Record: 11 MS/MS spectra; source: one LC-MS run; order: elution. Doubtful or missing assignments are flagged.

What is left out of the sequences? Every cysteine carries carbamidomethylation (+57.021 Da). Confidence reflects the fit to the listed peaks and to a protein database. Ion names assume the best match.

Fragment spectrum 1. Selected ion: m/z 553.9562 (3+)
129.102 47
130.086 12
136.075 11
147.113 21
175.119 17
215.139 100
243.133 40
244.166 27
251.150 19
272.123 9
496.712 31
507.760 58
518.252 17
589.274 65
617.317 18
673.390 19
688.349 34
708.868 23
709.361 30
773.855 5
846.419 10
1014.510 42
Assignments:
ion	m/z
a2	215.139
internal PHEQP	589.274
y9++	507.760
y1-H2O	129.102
y9	1014.510
b2	243.133
b13++	688.349
y13++	708.868
y1	147.113
b11++	617.317
y1-NH3	130.086
Plausible peptides:
#1 LETTSLPHEQPAAHK via the M+1 peak, probability 90%
Theoretical neutral mass: 1657.8424 Da; Explained intensity: 70%; Backbone bonds with an ion: 5 of 14; Order not shown by the fragments: L1-E2, T3-L6, P7-P11

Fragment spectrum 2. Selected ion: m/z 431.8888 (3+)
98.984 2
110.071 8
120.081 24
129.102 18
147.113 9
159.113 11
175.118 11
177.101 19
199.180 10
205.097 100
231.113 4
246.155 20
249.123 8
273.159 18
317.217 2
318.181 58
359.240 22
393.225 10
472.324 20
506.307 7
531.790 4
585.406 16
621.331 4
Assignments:
ion	m/z
imm(F)	120.081
y2	246.155
y1	175.118
a2	159.113
y3	393.225
y4	506.307
y5	621.331
Plausible peptides:
#1 SVEENLDLFAR via the M+1 peak, probability 99%
Theoretical neutral mass: 1291.6408 Da; Explained intensity: 22%; Backbone bonds with an ion: 5 of 10; Order not shown by the fragments: S1-L6

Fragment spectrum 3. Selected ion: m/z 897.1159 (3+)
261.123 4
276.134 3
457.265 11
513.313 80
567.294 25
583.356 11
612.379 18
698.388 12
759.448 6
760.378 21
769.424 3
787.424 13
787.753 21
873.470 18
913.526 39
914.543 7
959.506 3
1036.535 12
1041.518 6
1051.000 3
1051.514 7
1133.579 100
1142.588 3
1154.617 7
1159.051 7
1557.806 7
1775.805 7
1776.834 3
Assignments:
ion	m/z
y4	513.313
y8	913.526
y5	612.379
b6	698.388
b5	583.356
y8++	457.265
b11	1154.617
y16-NH3	1775.805
b10	1041.518
y6	759.448
y10	1142.588
b7	769.424
b16	1776.834
Plausible peptides:
#1 RAELLN(deam)AQSGIDDYDNPGFVPLQR, probability 90%
Theoretical neutral mass: 2688.3144 Da; Explained intensity: 45%; Backbone bonds with an ion: 10 of 23; Order not shown by the fragments: R1-L5, Q8-G10, D12-Y14, D15-N16, P17-G18, P21-R24

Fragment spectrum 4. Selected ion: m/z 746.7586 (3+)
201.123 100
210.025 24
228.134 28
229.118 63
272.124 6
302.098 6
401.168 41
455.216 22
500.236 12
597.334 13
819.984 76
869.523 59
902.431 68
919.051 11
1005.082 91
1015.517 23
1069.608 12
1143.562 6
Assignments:
ion	m/z
a2	201.123
y20++	1005.082
y16++	819.984
b2	229.118
y17++	869.523
b4	401.168
internal VGA	228.134
b5	500.236
y21++	1069.608
y18++	919.051
internal GDV	272.124
internal EGD	302.098
Plausible peptides:
#1 VEGDVVGAYLHGNKIGVAVVLK via the M+1 peak, probability 30%
#2 VEGDVVGAYLHGNKIGAVVVLK via the M+1 peak, probability 30%

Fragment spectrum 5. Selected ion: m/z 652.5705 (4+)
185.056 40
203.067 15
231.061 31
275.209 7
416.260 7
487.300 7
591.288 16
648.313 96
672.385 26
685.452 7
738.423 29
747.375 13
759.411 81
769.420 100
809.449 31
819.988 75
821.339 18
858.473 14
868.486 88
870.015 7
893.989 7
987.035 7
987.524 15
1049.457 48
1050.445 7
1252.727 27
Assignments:
ion	m/z
b2	231.061
y10	1252.727
a2	203.067
y14++	858.473
y15++	893.989
y2	275.209
y16++	987.035
Plausible peptides:
#1 DDGSMQWAYDGKPLYTFIKDKK via the M+1 peak, probability 90%
Theoretical neutral mass: 2605.2523 Da; Explained intensity: 13%; Backbone bonds with an ion: 6 of 21; Order not shown by the fragments: G3-Q6, Y9-K12, P13-D20

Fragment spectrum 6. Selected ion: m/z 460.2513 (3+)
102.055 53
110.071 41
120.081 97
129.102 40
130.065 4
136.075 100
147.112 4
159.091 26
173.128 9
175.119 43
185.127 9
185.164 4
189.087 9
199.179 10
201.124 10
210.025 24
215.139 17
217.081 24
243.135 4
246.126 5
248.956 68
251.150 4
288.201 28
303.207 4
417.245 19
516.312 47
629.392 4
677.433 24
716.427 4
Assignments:
ion	m/z
imm(F)	120.081
imm(E)	102.055
y4	516.312
y1	175.119
y2	288.201
y3	417.245
y6	716.427
y5	629.392
Plausible peptides:
#1 FDQGTLSLVELR via the M+1 peak, probability 99%
Theoretical neutral mass: 1376.7300 Da; Explained intensity: 40%; Backbone bonds with an ion: 6 of 11; Order not shown by the fragments: F1-L6

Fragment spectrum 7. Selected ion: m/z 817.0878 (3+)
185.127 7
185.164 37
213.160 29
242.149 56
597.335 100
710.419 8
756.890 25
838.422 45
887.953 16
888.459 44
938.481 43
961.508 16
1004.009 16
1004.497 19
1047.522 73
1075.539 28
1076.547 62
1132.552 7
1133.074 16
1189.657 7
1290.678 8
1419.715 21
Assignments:
ion	m/z
y19++	1047.522
b3	242.149
y15++	838.422
y8	888.459
y17++	938.481
internal LV-CO	185.164
internal LV	213.160
y14++	756.890
y18++	1004.009
y16++	887.953
b2	185.127
y10	1132.552
Plausible peptides:
#1 IAGLSMTVYPALVEDNGTVREGR via the M+1 peak, probability 90%
Theoretical neutral mass: 2447.2479 Da; Explained intensity: 58%; Backbone bonds with an ion: 10 of 22; Order not shown by the fragments: I1-A2, P10-V13, E14-D15, N16-R23

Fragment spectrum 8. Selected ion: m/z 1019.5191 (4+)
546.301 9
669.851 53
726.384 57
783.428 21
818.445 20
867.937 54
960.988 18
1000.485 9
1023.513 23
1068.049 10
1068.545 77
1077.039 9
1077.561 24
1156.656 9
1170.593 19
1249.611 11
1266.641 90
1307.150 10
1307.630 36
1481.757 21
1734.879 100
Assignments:
ion	m/z
y17	1734.879
y12	1266.641
y10	1068.545
b15++	726.384
y17++	867.937
b14++	669.851
y14	1481.757
b17++	818.445
y18++	960.988
y12-NH3	1249.611
b22-H2O++	1068.049
b22++	1077.039
b10	1000.485
Plausible peptides:
#1 HLNGVAAHEAPGALIIAEESTAWPGVSQPTQQGGLGFAYK via the M+2 peak, probability 60%

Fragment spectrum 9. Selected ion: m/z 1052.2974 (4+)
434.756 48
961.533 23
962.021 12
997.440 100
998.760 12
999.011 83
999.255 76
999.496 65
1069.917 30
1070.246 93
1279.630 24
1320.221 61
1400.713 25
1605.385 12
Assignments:
ion	m/z
b9	997.440
y30+++ 13C	1070.246
y37++++ 13C	999.011
y37++++ 13C2	999.255
y25++	1320.221
y8++	434.756
y30+++	1069.917
y18++	961.533
y37++++	998.760
Plausible peptides:
#1 VLHDSGCEVPVVICPVGVDHIITNEVAPITDIRPAAGQR via the M+2 peak, probability 60%

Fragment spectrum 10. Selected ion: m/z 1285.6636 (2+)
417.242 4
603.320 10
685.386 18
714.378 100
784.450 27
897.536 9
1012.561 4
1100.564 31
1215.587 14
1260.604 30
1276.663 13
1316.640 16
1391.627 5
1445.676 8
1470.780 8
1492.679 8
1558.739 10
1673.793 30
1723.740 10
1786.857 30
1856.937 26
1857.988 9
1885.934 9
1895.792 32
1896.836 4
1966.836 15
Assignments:
ion	m/z
y6	714.378
y10	1100.564
y16	1786.857
y15	1673.793
b7	784.450
b17	1856.937
b6	685.386
y12	1316.640
y11	1215.587
prec-H2O++	1276.663
y14	1558.739
y17	1885.934
b8	897.536
y13	1445.676
b13	1470.780
b9	1012.561
Plausible peptides:
#1 TNLDKLVIDLETN(deam)GTLDPEEAIR, probability 90%
Theoretical neutral mass: 2569.3123 Da; Explained intensity: 73%; Backbone bonds with an ion: 9 of 22; Order not shown by the fragments: T1-L6, G14-D17, P18-R23

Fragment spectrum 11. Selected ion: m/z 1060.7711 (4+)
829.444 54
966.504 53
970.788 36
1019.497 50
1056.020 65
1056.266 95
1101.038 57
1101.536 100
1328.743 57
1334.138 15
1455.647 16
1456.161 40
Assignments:
ion	m/z
y21++ 13C	1101.536
prec-NH3++++ 13C	1056.266
prec-NH3++++	1056.020
y21++	1101.038
b13	1328.743
y8	829.444
y9	966.504
b19++	1019.497
y27++ 13C	1456.161
y27+++	970.788
y27++	1455.647
Plausible peptides:
#1 KPLFGTNPIAFAAPCAEHDPIVFDMATSAMAHGDVQIAAR via the M+2 peak, probability 60%

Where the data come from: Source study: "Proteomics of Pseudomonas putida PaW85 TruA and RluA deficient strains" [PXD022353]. Derived from Pseudomonas putida KT2440. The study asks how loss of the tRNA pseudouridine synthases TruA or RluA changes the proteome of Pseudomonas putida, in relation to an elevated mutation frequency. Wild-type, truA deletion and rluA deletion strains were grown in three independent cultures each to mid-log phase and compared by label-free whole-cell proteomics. Experimental condition: strain: PaW85 (KT2440 isogenic); material: whole cells; genotype: truA deletion; medium: M9 glucose + casamino acids; time: mid-log phase. The peptides result from digestion with trypsin. The instrument was LTQ Orbitrap XL.